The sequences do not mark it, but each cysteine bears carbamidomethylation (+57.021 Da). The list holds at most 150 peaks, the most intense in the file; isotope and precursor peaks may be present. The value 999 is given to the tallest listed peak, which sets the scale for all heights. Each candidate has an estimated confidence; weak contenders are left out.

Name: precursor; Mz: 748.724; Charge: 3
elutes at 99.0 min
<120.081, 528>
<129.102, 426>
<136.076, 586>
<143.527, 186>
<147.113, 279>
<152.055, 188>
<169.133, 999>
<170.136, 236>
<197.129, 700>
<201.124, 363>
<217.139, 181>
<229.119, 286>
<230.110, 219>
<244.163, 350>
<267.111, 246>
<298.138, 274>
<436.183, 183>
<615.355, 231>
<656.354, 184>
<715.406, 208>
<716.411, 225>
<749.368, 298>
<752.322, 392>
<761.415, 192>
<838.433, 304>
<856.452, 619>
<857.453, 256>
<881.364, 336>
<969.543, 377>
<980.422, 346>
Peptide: ILYHETVIVPVVESTQCEK
P(correct): 0.90
Monoisotopic mass: 2243.1508 Da; Share of listed intensity explained: 40%; Cleavages seen: 7 of 18; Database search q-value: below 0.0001; Taxon: Proteus mirabilis; Neutral mass: 2243.150 Da; Residues the ladder does not order: I1-V7, V9-V11, S14-Q16, C17-E18
Fragment annotation:
| m/z | ion |
|---|---|
| 129.102 | y1-H2O |
| 136.076 | imm(Y) |
| 147.113 | y1 |
| 436.183 | y3 |
| 752.322 | y6 |
| 838.433 | b7-H2O |
| 856.452 | b7 |
| 857.453 | b7 M+1 |
| 881.364 | y7 |
| 969.543 | b8 |
| 980.422 | y8 |

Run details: The study covers Candida albicans and Proteus mirabilis HI4320. Conditions of this sample: strain: HI4320; medium: KBM cell culture medium; treatment: none (unconditioned medium); time: 5 h. Proteins were cut into peptides with trypsin. For these measurements the instrument was Q Exactive HF.